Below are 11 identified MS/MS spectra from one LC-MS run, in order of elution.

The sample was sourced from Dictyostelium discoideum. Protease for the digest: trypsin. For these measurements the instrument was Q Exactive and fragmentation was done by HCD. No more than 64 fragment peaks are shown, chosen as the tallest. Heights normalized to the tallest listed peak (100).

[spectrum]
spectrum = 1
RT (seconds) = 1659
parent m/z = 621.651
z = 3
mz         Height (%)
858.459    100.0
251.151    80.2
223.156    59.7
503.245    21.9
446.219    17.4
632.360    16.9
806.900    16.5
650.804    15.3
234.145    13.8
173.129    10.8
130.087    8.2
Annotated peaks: 234.145 -> y2 +SK; 632.360 -> y6; 858.459 -> y8 +PE; 806.900 -> y15(2+); 251.151 -> b2 +HL; 446.219 -> b8(2+); 503.245 -> b9(2+) +N; 130.087 -> y1-NH3; 650.804 -> b12-H2O(2+); 223.156 -> a2
Candidate sequences:
  HLSITDSHNPESPTLSK (confidence 0.90)

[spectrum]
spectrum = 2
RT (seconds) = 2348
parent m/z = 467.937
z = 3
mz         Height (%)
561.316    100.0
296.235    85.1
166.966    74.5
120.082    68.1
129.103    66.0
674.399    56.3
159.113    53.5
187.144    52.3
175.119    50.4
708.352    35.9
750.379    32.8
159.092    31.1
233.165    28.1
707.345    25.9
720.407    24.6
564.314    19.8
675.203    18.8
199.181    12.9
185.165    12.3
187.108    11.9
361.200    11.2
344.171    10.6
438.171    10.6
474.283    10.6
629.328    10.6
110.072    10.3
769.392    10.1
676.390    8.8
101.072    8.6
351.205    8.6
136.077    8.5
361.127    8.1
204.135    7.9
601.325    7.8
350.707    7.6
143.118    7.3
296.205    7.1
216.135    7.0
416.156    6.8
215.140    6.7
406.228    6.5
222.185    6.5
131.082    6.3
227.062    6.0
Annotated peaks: 175.119 -> y1 +R; 361.200 -> y2 +W; 474.283 -> y3 +L; 561.316 -> y4 +S; 674.399 -> y5 +I; 187.108 -> b2 +VS; 629.328 -> b6; 344.171 -> y2-NH3; 159.113 -> a2; 101.072 -> imm. Q; 159.092 -> imm. W
Candidate sequences:
  VSKEQGVISLWR (confidence 0.99)

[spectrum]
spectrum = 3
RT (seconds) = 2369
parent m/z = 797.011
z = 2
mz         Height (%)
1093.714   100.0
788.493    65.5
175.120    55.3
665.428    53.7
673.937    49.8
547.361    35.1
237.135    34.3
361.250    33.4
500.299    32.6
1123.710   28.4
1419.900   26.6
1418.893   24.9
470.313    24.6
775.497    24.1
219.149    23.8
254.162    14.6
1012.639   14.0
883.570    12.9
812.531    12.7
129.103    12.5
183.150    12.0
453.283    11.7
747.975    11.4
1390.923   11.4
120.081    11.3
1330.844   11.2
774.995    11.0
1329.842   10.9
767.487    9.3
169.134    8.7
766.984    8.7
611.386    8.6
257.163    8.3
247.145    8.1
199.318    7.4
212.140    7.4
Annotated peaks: 175.120 -> y1 +R; 470.313 -> y4 +PVV; 812.531 -> y7 +TLK; 883.570 -> y8 +A; 1093.714 -> y10 +PI; 547.361 -> y10(2+); 673.937 -> y12(2+) +PR; 247.145 -> b2 +VF; 500.299 -> b4 +PR; 1123.710 -> b10; 1418.893 -> b13 +PVV; 257.163 -> y2-NH3; 453.283 -> y4-NH3; 1329.842 -> y12-NH3; 665.428 -> y12-NH3(2+); 219.149 -> a2; 788.493 -> parent-NH3(2+); 254.162 -> PR internal; 120.081 -> imm. F; 1330.844 -> y12-NH3 iso1; 1419.900 -> b13 iso1
Candidate sequences:
  VFPRPIATLKPVVR (confidence 0.90)

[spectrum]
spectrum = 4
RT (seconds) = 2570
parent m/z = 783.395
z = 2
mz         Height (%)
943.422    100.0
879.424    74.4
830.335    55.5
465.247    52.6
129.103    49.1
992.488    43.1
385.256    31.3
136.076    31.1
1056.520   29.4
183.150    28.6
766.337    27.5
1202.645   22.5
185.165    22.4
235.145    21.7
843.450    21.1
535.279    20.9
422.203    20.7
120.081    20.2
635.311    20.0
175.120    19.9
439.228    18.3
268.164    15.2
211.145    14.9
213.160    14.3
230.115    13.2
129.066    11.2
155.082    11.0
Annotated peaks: 175.120 -> y1 +R; 439.228 -> y3 +TY; 830.335 -> y6 +EM(ox)D; 943.422 -> y7 +L; 1056.520 -> y8 +I; 129.066 -> b2 +AG; 422.203 -> y3-NH3; 766.337 -> y6-CH4SO; 879.424 -> y7-CH4SO; 1202.645 -> y10-CH4SO; 136.076 -> imm. Y
Candidate sequences:
  AGNGPIILEM(ox)DTYR (confidence 0.90)

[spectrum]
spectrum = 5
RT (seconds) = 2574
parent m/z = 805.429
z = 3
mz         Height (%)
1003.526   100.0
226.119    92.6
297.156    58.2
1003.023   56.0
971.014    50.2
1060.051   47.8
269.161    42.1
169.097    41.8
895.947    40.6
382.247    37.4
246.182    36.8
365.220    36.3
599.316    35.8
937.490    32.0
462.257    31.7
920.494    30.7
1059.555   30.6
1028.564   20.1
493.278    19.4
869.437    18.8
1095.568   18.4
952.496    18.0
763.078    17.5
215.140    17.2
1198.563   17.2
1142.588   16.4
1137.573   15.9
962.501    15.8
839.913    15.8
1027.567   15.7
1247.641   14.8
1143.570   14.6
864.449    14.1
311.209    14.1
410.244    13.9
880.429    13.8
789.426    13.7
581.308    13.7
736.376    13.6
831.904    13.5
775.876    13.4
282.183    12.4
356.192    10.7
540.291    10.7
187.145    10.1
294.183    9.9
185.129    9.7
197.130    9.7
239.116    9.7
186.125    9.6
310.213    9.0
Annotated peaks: 246.182 -> y2 +VK; 462.257 -> y4 +TD; 599.316 -> y5 +H; 736.376 -> y6 +H; 1198.563 -> y10; 895.947 -> y15(2+); 952.496 -> y16(2+) +L; 1003.023 -> y17(2+) +T; 1059.555 -> y18(2+) +L; 226.119 -> b3 +AGP; 297.156 -> b4 +A; 410.244 -> b5 +L; 581.308 -> y5-H2O; 1247.641 -> y11-CH4SO; 920.494 -> y16-CH4SO(2+); 971.014 -> y17-CH4SO(2+); 493.278 -> b6-H2O; 269.161 -> a4; 382.247 -> a5; 282.183 -> PAL internal; 1003.526 -> y17(2+) iso1; 1060.051 -> y18(2+) iso1
Candidate sequences:
  AGPALTLLQTHLESM(ox)VHHTDVK (confidence 0.90)

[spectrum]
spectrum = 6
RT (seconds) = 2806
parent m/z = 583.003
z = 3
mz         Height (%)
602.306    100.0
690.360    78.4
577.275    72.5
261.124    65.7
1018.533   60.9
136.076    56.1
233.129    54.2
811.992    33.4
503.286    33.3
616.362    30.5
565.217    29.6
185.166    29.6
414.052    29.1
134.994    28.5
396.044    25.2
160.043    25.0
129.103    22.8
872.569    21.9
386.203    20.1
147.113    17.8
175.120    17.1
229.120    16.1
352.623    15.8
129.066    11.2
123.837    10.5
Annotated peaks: 147.113 -> y1 +K; 503.286 -> y4 +VEQ; 616.362 -> y5 +L; 577.275 -> b4; 690.360 -> b5 +I; 1018.533 -> b8 +ITN; 129.103 -> y1-H2O; 386.203 -> y3-H2O; 229.120 -> VE internal; 136.076 -> imm. Y
Candidate sequences:
  YRQEIITNLLVEQK (confidence 0.90)

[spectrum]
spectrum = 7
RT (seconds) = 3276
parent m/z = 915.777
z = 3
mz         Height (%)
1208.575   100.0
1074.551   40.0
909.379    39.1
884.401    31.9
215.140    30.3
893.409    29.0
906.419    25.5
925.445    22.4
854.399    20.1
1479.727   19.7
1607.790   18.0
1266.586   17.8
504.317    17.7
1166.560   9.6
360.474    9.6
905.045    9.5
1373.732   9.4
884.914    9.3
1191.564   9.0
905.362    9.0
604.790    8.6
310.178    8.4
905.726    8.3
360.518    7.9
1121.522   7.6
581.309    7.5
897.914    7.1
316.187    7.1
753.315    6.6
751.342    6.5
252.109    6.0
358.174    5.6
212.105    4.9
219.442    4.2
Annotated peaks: 310.178 -> y2 +YK; 581.309 -> y4 +RD; 854.399 -> y7 +GTD; 925.445 -> y8 +A; 1208.575 -> y10 +PW; 604.790 -> y10(2+); 1479.727 -> y13 +GTI; 1607.790 -> y14 +Q; 1121.522 -> y20(2+); 215.140 -> b2 +TI; 316.187 -> b3 +T; 1266.586 -> b12; 1191.564 -> y10-NH3
Candidate sequences:
  TITTSDGDTFVQGTIPWAGTDRDYK (confidence 0.90)

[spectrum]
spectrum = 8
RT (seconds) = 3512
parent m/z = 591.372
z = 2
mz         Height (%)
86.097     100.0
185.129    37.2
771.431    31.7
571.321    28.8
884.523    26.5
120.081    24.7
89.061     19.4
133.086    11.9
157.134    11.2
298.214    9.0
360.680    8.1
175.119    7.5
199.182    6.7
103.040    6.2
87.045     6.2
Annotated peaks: 175.119 -> y1 +R; 571.321 -> y5; 771.431 -> y7 +SI; 884.523 -> y8 +I; 185.129 -> b2 +AL; 298.214 -> b3 +I; 157.134 -> a2; 86.097 -> imm. L/I
Candidate sequences:
  ALIISIPEGLR (confidence 0.99)

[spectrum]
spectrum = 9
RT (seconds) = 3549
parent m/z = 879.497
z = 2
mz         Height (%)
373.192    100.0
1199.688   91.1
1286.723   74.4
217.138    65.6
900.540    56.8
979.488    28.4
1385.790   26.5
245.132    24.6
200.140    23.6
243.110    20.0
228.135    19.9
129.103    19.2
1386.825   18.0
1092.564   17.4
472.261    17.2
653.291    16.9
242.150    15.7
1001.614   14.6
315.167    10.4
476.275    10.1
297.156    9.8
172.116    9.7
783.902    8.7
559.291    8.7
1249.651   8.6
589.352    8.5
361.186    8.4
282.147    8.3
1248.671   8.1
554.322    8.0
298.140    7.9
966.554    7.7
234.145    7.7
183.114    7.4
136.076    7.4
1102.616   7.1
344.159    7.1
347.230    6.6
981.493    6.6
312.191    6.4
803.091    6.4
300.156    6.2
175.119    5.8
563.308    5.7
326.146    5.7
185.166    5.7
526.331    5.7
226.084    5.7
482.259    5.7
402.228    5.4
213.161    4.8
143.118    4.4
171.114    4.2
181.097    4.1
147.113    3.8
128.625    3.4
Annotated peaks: 147.113 -> y1 +K; 234.145 -> y2 +S; 347.230 -> y3 +L; 476.275 -> y4 +E; 589.352 -> y5 +I; 900.540 -> y8 +PTL; 1199.688 -> y11 +PTT; 1286.723 -> y12 +S; 1385.790 -> y13 +V; 245.132 -> b2 +MI; 373.192 -> b3 +Q; 472.261 -> b4 +V; 559.291 -> b5 +S; 129.103 -> y1-H2O; 217.138 -> a2; 200.140 -> QV-CO internal; 228.135 -> QV internal; 242.150 -> IQ internal; 282.147 -> PTT-H2O internal; 297.156 -> QVS-H2O internal; 300.156 -> PTT internal; 312.191 -> PTL internal; 315.167 -> QVS internal; 554.322 -> PTLIE internal
Candidate sequences:
  MIQVSPTTPTLIELSK (confidence 0.99)
Probable second peptide in the scan: NQTFSTYSDNQTGVLVQVYEGER (3+, m/z 879.08): 175.119 -> y1; 243.110 -> b2; 344.159 -> b3; 361.186 -> y3; 653.291 -> y5; 979.488 -> y8; 1092.564 -> y9

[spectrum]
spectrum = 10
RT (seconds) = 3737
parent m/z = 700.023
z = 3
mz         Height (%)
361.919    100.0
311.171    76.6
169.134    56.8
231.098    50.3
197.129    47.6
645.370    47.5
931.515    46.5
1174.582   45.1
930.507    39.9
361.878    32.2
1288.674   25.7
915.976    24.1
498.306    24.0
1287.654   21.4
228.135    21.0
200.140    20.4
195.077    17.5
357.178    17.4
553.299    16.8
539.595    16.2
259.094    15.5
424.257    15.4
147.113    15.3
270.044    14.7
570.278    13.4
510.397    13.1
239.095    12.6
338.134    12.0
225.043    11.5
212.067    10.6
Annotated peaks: 147.113 -> y1 +K; 498.306 -> y4 +HLT; 645.370 -> y5 +F; 930.507 -> y8 +GDI; 1174.582 -> y10 +DE; 1287.654 -> y11 +L; 259.094 -> b2 +EE; 338.134 -> b3-H2O; 231.098 -> a2; 311.171 -> PVN internal; 357.178 -> NLE internal; 424.257 -> PVNL internal; 553.299 -> PVNLE internal; 931.515 -> y8 iso1
Candidate sequences:
  EEPVNLELDEGDIFHLTK (confidence 0.90)

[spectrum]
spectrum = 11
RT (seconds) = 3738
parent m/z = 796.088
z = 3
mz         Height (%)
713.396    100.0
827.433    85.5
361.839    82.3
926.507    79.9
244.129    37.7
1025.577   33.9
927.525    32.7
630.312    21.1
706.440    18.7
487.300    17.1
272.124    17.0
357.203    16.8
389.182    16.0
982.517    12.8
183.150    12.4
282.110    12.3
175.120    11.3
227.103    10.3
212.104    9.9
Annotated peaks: 175.120 -> y1 +R; 487.300 -> y4 +LQA; 713.396 -> y6 +PE; 357.203 -> y6(2+); 827.433 -> y7 +N; 926.507 -> y8 +V; 1025.577 -> y9 +V; 272.124 -> b3-H2O; 212.104 -> NP internal; 227.103 -> PE internal
Candidate sequences:
  STTLEIDPINGGYVVNPELQAR (confidence 0.90)